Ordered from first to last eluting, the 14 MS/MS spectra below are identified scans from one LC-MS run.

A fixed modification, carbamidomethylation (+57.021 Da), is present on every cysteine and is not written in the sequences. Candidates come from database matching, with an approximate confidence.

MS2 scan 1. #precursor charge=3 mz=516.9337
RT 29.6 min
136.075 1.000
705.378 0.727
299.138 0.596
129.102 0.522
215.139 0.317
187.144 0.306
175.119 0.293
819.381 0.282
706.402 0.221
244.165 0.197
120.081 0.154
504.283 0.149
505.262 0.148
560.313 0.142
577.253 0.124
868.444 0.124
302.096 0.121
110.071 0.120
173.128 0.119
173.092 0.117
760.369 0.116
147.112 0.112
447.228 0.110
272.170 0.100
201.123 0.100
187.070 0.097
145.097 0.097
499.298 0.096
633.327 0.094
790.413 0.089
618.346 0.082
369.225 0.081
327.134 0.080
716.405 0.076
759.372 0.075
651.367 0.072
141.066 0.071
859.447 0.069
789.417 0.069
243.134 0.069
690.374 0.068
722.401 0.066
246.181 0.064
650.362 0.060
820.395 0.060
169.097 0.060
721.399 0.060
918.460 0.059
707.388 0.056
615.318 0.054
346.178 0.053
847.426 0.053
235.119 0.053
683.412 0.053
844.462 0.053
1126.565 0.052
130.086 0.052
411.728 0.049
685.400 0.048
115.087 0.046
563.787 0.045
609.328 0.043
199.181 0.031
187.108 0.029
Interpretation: QGFPM(ox)KQGVLTNGR (90%)
Molecular formula: C66H109N21O20S
Matched intensity: 11%
Stretches of unproven order: Q1-M5, G8-V9, N12-G13
Assigned peaks: 120.081: immonium F, 175.119: y1, 346.178: y3, 447.228: y4, 560.313: y5, 577.253: b5, 716.405: y7, 844.462: y8

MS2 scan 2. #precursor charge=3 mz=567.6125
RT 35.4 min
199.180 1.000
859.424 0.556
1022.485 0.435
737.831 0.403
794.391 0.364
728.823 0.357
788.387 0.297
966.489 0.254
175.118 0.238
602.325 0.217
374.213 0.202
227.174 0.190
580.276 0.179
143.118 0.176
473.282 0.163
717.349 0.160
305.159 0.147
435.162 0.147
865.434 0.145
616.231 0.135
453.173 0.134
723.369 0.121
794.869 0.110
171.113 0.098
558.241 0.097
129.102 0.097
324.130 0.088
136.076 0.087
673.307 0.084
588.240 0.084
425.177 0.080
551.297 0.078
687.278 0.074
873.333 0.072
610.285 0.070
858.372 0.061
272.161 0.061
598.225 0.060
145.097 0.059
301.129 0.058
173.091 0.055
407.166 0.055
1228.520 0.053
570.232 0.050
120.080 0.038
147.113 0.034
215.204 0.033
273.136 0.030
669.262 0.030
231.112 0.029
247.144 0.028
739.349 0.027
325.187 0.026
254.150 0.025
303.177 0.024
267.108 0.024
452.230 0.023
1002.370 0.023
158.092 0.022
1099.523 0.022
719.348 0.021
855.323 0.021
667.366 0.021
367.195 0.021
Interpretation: LIEGEHYAADEVAQR (99%)
Molecular formula: C73H113N21O26
Matched intensity: 64%
Stretches of unproven order: G4-E5
Assigned peaks: 136.076: immonium Y, 143.118: internal VA-28, 158.092: y1-17, 171.113: internal VA, 175.118: y1, 199.180: a2, 227.174: b2, 267.108: internal EH, 273.136: internal HY-28, 301.129: internal HY, 303.177: y2, 324.130: internal GEH, 374.213: y3, 453.173: internal EGEH, 473.282: y4, 580.276: y10(2+), 602.325: y5, 673.307: y12(2+), 717.349: y6, 728.823: y13-18(2+), 737.831: y13(2+), 788.387: y7, 859.424: y8, 1022.485: y9

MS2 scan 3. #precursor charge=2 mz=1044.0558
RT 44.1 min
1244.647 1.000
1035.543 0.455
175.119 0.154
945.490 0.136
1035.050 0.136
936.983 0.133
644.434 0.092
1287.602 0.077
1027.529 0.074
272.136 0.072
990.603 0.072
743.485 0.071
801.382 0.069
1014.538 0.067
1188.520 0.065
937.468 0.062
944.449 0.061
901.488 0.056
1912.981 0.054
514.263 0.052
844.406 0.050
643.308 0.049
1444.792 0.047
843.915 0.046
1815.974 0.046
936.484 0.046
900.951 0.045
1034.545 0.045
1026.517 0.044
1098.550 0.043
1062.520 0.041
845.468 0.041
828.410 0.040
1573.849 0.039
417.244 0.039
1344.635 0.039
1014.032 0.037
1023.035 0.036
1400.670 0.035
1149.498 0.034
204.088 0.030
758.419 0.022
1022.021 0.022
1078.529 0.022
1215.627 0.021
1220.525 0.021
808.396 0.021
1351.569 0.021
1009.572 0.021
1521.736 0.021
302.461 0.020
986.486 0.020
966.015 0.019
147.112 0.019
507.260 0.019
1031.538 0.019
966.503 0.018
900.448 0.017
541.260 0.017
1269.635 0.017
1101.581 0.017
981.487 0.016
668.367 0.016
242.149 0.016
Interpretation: RDLEEANIHHESALAILR (99%)
Molecular formula: C89H147N29O29
Matched intensity: 32%
Stretches of unproven order: L3-E4, A6-H9, H10-E11, S12-L14
Assigned peaks: 175.119: y1, 272.136: b2, 514.263: b4, 643.308: b5, 743.485: y7, 808.396: b14(2+), 843.915: b15(2+), 900.448: b16(2+), 966.015: y17(2+), 1009.572: y9, 1035.050: precursor-18(2+), 1035.543: precursor-17(2+), 1078.529: b9, 1344.635: b11, 1444.792: y13, 1573.849: y14, 1815.974: y16, 1912.981: b17

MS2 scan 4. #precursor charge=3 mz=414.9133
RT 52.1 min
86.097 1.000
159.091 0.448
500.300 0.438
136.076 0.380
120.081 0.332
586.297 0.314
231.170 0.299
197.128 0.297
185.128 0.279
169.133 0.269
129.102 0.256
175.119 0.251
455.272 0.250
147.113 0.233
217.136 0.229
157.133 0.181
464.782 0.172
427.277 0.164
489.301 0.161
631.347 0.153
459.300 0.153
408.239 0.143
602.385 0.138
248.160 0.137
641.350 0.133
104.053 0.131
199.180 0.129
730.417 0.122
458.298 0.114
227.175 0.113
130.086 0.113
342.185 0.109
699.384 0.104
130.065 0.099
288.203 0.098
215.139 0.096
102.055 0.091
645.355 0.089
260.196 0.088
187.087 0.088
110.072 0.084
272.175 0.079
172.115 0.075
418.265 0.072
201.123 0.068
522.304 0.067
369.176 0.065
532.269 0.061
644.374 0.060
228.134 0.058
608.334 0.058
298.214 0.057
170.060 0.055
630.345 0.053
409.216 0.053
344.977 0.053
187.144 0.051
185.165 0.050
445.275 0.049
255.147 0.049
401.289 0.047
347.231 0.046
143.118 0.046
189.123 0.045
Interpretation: RANIWLAAVTK (90%)
Molecular formula: C57H95N17O14
Matched intensity: 34%
Stretches of unproven order: R1-N3
Assigned peaks: 86.097: immonium L/I, 129.102: y1-18, 130.086: y1-17, 147.113: y1, 159.091: immonium W, 201.123: y4-17(2+), 248.160: y2, 342.185: b3, 347.231: y3, 418.265: y4, 427.277: a4, 455.272: b4, 489.301: y5, 602.385: y6, 641.350: b5

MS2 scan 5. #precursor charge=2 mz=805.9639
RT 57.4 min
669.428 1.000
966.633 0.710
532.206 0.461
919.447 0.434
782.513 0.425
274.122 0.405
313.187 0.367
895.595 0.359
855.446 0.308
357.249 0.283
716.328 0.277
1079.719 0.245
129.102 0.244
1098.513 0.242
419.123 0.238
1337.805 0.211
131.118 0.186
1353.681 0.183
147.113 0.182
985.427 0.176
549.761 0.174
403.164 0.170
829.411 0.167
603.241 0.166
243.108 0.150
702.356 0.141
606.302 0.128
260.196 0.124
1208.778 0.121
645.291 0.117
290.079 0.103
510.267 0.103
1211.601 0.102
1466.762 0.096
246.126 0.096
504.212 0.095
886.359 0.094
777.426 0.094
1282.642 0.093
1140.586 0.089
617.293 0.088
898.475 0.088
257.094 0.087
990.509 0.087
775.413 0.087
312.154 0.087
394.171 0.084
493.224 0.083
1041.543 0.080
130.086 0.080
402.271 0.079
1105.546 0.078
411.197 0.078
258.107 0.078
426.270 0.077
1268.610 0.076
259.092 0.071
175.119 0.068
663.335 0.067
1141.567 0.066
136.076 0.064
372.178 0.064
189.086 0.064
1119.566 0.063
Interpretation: LCEEIAIIPSKPLK (99%)
Molecular formula: C73H127N17O21S
Matched intensity: 59%
Stretches of unproven order: L1-C2, P9-K11
Assigned peaks: 129.102: y1-18, 130.086: y1-17, 147.113: y1, 246.126: a2, 259.092: internal EE, 260.196: y2, 274.122: b2, 290.079: internal CE, 313.187: internal PSK, 357.249: y3, 372.178: internal EEI, 403.164: b3, 419.123: internal CEE, 426.270: internal IPSK, 504.212: a4, 532.206: b4, 617.293: a5, 645.291: b5, 669.428: y6, 716.328: b6, 782.513: y7, 829.411: b7, 895.595: y8, 966.633: y9, 1079.719: y10, 1337.805: y12
Further peaks fit a co-eluting peptide: ANNRADEDVIIAALK (2+, m/z 806.94): 402.271: y4, 886.359: b8, 985.427: b9, 1098.513: b10, 1211.601: b11, 1282.642: b12, 1353.681: b13, 1466.762: b14

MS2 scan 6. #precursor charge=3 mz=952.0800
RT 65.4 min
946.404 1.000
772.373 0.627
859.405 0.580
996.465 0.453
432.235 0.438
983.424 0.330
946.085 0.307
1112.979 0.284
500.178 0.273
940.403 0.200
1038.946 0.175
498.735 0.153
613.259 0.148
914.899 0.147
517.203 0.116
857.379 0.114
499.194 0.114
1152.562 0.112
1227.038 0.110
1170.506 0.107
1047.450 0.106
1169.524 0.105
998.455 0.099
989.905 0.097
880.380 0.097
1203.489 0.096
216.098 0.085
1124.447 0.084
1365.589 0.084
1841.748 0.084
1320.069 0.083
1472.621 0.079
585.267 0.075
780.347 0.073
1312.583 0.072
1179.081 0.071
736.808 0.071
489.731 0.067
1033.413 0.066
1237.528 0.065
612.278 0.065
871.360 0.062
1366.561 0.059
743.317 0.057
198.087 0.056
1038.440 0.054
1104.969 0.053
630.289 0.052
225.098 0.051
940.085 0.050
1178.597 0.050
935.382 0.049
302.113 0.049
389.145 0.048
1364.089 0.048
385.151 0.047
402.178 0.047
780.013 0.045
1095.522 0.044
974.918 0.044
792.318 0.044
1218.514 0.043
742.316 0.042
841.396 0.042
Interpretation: QSWDIMQHDLQCCGVHSPQDWAR (99%)
Molecular formula: C120H176N38O38S3
Matched intensity: 87%
Stretches of unproven order: Q1-S2, L10-Q11, P18-D20, W21-R23
Assigned peaks: 198.087: b2-18, 216.098: b2, 225.098: internal HS, 302.113: internal WD, 385.151: b3-17, 389.145: internal SWD, 402.178: b3, 432.235: y3, 489.731: y8-18(2+), 498.735: y8(2+), 499.194: b4-18, 500.178: b4-17, 517.203: b4, 612.278: b5-18, 613.259: b5-17, 630.289: b5, 736.808: y12(2+), 743.317: b6-18, 772.373: y6, 792.318: y13-17(2+), 841.396: y7-18, 857.379: y14(2+), 859.405: y7, 880.380: y21(3+), 914.899: y15(2+), 946.085: precursor-18(3+), 946.404: precursor-17(3+), 974.918: y16-17(2+), 983.424: y16(2+), 989.905: b16-17(2+), 996.465: y8, 1033.413: b17-17(2+), 1038.440: y17-18(2+), 1038.946: y17-17(2+), 1047.450: y17(2+), 1095.522: y9, 1112.979: y18(2+), 1124.447: b9-17, 1152.562: y10, 1169.524: y19(2+), 1203.489: b20-17(2+), 1218.514: y20-17(2+), 1227.038: y20(2+), 1237.528: b10-17, 1312.583: y11, 1320.069: y21(2+), 1365.589: b11-17, 1472.621: y12, 1841.748: b15-17

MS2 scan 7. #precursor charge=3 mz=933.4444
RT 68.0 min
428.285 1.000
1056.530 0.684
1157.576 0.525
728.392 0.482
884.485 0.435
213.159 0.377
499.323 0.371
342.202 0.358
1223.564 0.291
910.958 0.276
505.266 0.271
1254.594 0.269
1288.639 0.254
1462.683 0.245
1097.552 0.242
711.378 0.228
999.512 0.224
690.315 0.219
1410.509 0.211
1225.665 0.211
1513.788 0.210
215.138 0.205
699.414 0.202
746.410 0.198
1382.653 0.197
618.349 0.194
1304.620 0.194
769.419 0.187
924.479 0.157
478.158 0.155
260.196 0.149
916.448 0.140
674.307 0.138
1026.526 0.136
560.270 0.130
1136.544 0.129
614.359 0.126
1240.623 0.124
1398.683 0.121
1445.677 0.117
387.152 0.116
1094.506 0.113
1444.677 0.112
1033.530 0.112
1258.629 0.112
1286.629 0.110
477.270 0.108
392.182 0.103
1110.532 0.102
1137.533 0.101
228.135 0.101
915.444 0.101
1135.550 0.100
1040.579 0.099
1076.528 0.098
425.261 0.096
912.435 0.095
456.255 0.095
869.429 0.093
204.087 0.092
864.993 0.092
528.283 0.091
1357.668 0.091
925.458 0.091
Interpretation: IVEYLQSM(ox)NEISAM(ox)TGDGVNDAPALK (99%)
Molecular formula: C118H192N30O44S2
Matched intensity: 54%
Stretches of unproven order: I1-V2, S7-N9, S12-A13, G18-V19, N20-D21, P23-A24, L25-K26
Assigned peaks: 213.159: b2, 260.196: y2, 342.202: b3, 392.182: internal VEY, 428.285: y4, 477.270: a4, 478.158: internal SM(ox)NE, 499.323: y5, 505.266: b4, 618.349: b5, 728.392: y7, 746.410: b6, 884.485: y9, 999.512: y10, 1056.530: y11, 1094.506: b9, 1157.576: y12, 1223.564: b10, 1240.623: y13-64, 1304.620: y13, 1398.683: y15-64, 1444.677: y15-18, 1445.677: y15-18+i, 1462.683: y15

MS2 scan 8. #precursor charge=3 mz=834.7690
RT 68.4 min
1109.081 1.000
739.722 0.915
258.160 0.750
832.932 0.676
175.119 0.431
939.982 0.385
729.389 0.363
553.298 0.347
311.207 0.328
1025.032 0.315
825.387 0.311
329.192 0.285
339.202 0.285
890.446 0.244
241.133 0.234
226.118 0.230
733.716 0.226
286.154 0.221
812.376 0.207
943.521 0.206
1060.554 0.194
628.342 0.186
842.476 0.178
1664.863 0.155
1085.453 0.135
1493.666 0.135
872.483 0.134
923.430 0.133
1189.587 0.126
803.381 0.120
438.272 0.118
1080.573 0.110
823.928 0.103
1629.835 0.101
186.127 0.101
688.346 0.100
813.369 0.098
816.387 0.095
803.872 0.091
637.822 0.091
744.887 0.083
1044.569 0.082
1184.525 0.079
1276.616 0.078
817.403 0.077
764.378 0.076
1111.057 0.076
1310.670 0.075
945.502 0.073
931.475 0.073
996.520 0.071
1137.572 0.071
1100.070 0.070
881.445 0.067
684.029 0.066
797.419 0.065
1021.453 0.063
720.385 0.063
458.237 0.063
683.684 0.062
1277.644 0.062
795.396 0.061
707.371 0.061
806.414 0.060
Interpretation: WVPAGIVDPEKTEHTITGLEPGR (99%)
Molecular formula: C112H176N30O35
Matched intensity: 67%
Stretches of unproven order: W1-V2, P9-K11, T12-E13, G18-L19, P21-G22
Assigned peaks: 175.119: y1, 226.118: internal PAG, 258.160: a2, 286.154: b2, 329.192: y3, 339.202: internal PAGI, 438.272: internal PAGIV, 458.237: y4, 553.298: internal PAGIVD, 628.342: y6, 707.371: y20(3+), 729.389: y7, 739.722: y21(3+), 823.928: y15-18(2+), 832.932: y15(2+), 842.476: y8, 881.445: y16-18(2+), 890.446: y16(2+), 931.475: y17-17(2+), 939.982: y17(2+), 943.521: y9, 996.520: y18(2+), 1025.032: y19(2+), 1060.554: y20(2+), 1080.573: y10, 1100.070: y21-18(2+), 1109.081: y21(2+), 1310.670: y12, 1664.863: y15

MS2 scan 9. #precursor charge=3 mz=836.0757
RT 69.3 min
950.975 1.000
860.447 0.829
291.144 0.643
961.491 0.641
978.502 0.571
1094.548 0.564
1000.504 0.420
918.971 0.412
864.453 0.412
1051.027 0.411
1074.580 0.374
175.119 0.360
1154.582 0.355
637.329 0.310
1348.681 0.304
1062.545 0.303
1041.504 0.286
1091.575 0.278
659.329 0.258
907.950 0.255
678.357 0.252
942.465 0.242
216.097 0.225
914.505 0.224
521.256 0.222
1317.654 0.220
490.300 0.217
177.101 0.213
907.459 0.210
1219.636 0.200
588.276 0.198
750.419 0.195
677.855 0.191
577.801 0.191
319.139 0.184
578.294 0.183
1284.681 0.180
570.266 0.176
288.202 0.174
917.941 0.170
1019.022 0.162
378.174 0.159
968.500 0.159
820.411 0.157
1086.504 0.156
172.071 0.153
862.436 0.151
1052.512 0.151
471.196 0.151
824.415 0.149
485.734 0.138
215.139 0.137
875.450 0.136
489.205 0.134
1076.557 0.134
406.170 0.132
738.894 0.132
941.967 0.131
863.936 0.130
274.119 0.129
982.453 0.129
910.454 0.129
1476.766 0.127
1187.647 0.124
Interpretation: GGGFSTVSSSYKEQLNNLM(ox)TTLR (99%)
Molecular formula: C106H172N30O38S
Matched intensity: 58%
Stretches of unproven order: none
Assigned peaks: 172.071: b3, 175.119: y1, 215.139: internal TL, 288.202: y2, 291.144: a4, 319.139: b4, 378.174: a5, 406.170: b5, 489.205: b6-18, 490.300: y4, 588.276: b7-18, 637.329: y5, 738.894: y12(2+), 750.419: y6, 820.411: y13(2+), 863.936: y14(2+), 864.453: y7, 907.459: y15(2+), 914.505: y8-64, 918.971: y16-64(2+), 941.967: y16-18(2+), 942.465: y16-17(2+), 950.975: y16(2+), 968.500: y17-64(2+), 978.502: y8, 1000.504: y17(2+), 1051.027: y18(2+), 1062.545: y19-64(2+), 1091.575: y9, 1094.548: y19(2+), 1219.636: y10, 1284.681: y11-64, 1348.681: y11, 1476.766: y12

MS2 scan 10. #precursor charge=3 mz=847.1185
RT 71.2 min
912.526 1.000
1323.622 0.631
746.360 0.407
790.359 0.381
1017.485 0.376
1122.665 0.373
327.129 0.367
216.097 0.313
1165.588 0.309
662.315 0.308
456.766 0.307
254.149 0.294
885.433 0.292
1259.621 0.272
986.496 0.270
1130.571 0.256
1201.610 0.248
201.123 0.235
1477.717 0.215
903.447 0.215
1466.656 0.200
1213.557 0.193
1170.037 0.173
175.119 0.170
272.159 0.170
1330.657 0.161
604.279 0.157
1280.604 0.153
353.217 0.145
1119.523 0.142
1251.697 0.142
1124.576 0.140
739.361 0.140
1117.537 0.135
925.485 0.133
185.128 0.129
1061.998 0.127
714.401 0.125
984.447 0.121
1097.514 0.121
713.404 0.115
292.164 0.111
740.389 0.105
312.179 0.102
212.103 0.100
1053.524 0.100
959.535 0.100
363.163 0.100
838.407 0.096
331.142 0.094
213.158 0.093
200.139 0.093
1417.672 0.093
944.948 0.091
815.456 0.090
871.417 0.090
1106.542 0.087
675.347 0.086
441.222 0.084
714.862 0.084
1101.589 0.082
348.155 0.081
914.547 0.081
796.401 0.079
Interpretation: MAQQYYLVYKEPIPTAQLVQR (90%)
Molecular formula: C117H183N29O32S
Matched intensity: 19%
Stretches of unproven order: M1-Q3, Q4-Y5, Y6-K10, P12-I13, P14-Q20
Assigned peaks: 175.119: y1, 331.142: b3, 456.766: y8(2+), 912.526: y8, 959.535: y16(2+), 1122.665: y10, 1251.697: y11, 1417.672: b11
Further peaks fit a co-eluting peptide: SQFEALNIWYEHR (2+, m/z 846.91): 216.097: b2, 312.179: y2, 363.163: b3, 441.222: y3, 604.279: y4, 790.359: y5, 903.447: y6, 1017.485: y7, 1130.571: y8, 1201.610: y9, 1330.657: y10, 1477.717: y11

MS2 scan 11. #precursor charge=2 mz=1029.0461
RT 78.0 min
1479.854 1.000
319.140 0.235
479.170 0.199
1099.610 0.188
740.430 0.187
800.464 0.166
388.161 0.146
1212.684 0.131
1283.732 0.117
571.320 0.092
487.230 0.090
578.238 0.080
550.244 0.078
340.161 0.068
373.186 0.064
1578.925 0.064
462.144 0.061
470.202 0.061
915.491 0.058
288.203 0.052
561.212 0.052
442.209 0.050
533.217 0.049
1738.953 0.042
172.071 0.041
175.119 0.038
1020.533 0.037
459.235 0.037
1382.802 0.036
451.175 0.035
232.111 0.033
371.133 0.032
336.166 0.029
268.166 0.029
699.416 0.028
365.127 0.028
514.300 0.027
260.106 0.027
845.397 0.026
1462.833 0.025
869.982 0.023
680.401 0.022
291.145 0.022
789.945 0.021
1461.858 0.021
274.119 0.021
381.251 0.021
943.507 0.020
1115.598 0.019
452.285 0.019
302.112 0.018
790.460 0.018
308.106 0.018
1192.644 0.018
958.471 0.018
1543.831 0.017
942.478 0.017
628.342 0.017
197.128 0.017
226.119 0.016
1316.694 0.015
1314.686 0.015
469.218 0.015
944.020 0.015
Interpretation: NGFCVPVAIALDTKGPEIR (99%)
Molecular formula: C91H149N25O27S
Matched intensity: 79%
Stretches of unproven order: N1-G2, A10-L11, P16-E17
Assigned peaks: 172.071: b2, 175.119: y1, 197.128: internal VP, 232.111: internal CV-28, 260.106: internal CV, 268.166: internal PVA, 288.203: y2, 291.145: a3, 302.112: b3-17, 308.106: internal FC, 319.140: b3, 365.127: internal GFC, 381.251: internal PVAI, 451.175: a4, 452.285: internal PVAIA, 462.144: b4-17, 479.170: b4, 514.300: y4, 550.244: a5, 561.212: b5-17, 571.320: y5, 578.238: b5, 699.416: y6, 740.430: y14(2+), 800.464: y7, 845.397: b8, 869.982: y16(2+), 915.491: y8, 943.507: y17(2+), 1020.533: precursor-17(2+), 1099.610: y10, 1212.684: y11, 1283.732: y12, 1382.802: y13, 1462.833: y14-17, 1479.854: y14, 1578.925: y15, 1738.953: y16

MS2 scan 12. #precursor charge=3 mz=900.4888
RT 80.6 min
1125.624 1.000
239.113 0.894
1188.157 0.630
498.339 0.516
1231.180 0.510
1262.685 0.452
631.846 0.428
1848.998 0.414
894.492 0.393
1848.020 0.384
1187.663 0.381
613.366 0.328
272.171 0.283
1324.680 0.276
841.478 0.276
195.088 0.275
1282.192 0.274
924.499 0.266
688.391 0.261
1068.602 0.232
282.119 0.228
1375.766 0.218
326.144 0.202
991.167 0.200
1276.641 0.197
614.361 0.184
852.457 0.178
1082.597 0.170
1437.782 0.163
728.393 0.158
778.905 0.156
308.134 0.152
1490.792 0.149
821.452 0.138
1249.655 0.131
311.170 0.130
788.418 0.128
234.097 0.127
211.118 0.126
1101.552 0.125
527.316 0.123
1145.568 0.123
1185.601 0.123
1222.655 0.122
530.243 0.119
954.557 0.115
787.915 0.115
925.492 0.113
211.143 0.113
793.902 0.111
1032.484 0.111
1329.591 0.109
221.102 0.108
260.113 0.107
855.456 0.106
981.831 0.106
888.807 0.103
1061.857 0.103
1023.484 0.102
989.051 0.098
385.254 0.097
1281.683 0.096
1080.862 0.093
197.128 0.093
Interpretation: HTSPLSTKPLFDIHGNLLDDILPR (99%)
Molecular formula: C122H195N33O36
Matched intensity: 76%
Stretches of unproven order: P4-L5, S6-K8, P9-F11, P23-R24
Assigned peaks: 195.088: internal HG, 211.118: a2, 211.143: internal PL, 221.102: b2-18, 239.113: b2, 272.171: y2, 308.134: b3-18, 326.144: b3, 385.254: y3, 498.339: y4, 527.316: internal PLSTK, 613.366: y5, 631.846: y11(2+), 688.391: y12(2+), 728.393: y6, 778.905: b14-18(2+), 787.915: b14(2+), 788.418: b14(2+)+i, 841.478: y7, 852.457: b8, 894.492: precursor-18(3+), 924.499: y16(2+), 954.557: y8, 1068.602: y9, 1082.597: y19(2+), 1101.552: b20(2+), 1125.624: y10, 1187.663: y21(2+), 1188.157: y21(2+)+i, 1222.655: y22-17(2+), 1231.180: y22(2+), 1262.685: y11, 1281.683: y23(2+), 1282.192: y23(2+)+i, 1324.680: b12, 1375.766: y12, 1437.782: b13, 1490.792: y13, 1848.020: y16

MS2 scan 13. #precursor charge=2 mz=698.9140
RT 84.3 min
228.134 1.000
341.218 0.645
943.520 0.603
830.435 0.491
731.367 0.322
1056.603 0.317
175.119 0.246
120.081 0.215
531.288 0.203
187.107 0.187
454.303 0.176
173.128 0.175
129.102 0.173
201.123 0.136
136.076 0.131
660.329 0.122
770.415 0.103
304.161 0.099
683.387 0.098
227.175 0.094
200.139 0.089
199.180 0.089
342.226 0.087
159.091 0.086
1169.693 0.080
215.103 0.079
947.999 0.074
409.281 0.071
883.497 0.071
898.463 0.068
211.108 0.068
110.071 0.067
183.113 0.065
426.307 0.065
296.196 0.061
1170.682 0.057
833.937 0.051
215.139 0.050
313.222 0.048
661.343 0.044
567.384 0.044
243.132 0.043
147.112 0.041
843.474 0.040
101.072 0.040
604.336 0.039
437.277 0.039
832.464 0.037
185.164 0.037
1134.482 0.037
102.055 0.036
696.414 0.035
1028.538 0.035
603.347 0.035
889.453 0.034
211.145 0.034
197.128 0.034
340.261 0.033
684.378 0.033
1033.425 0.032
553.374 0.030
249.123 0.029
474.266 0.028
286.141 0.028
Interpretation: LNIIIVAEGALDR (99%)
Molecular formula: C62H109N17O19
Matched intensity: 62%
Stretches of unproven order: L1-N2, A10-D12
Assigned peaks: 102.055: immonium E, 175.119: y1, 199.180: internal II-28, 200.139: a2, 211.108: b2-17, 227.175: internal II, 228.134: b2, 313.222: a3, 340.261: internal III, 341.218: b3, 426.307: a4, 437.277: b4-17, 454.303: b4, 474.266: y4, 531.288: y5, 567.384: b5, 660.329: y6, 731.367: y7, 830.435: y8, 943.520: y9, 1056.603: y10, 1169.693: y11

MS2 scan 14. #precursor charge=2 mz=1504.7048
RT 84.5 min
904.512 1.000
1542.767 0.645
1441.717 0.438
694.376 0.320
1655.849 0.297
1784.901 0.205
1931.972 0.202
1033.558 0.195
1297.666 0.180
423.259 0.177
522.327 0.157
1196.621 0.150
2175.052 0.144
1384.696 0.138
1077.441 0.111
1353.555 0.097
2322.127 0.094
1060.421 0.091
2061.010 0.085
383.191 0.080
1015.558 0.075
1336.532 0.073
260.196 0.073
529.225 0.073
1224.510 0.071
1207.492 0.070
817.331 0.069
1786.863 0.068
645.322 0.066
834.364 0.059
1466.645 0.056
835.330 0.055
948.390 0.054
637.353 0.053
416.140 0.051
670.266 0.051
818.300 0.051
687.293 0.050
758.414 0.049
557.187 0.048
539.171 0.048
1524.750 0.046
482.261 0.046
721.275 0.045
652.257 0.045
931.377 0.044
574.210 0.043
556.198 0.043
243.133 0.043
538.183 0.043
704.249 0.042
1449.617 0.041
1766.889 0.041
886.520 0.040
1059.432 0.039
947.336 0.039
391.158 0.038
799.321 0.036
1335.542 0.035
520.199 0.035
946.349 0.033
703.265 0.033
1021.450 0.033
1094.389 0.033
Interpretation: IEGNDSAFNEFEITGSTYEPIGDVYLK (99%)
Molecular formula: C135H198N30O48
Matched intensity: 87%
Stretches of unproven order: I1-E2, G3-D5, S6-A7, P20-I21, L26-K27
Assigned peaks: 243.133: b2, 260.196: y2, 383.191: internal PIGD, 391.158: internal FNE, 416.140: internal EGND, 423.259: y3, 482.261: internal PIGDV, 522.327: y4, 529.225: b5, 637.353: y5, 645.322: internal PIGDVY, 670.266: b7-17, 687.293: b7, 694.376: y6, 817.331: b8-17, 834.364: b8, 904.512: y8, 931.377: b9-17, 1015.558: y9-18, 1033.558: y9, 1059.432: b10-18, 1060.421: b10-17, 1077.441: b10, 1196.621: y10, 1207.492: b11-17, 1224.510: b11, 1297.666: y11, 1335.542: b12-18, 1336.532: b12-17, 1353.555: b12, 1384.696: y12, 1441.717: y13, 1449.617: b13-17, 1466.645: b13, 1524.750: y14-18, 1542.767: y14, 1655.849: y15, 1766.889: y16-18, 1784.901: y16, 1931.972: y17, 2061.010: y18, 2175.052: y19, 2322.127: y20

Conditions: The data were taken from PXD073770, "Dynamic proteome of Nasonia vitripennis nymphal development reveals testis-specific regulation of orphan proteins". The sample was prepared from Nasonia vitripennis. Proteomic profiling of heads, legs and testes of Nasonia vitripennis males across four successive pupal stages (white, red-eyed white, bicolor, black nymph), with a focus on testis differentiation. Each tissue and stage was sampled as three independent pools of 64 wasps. Digested with trypsin. These spectra were measured on Q Exactive HF.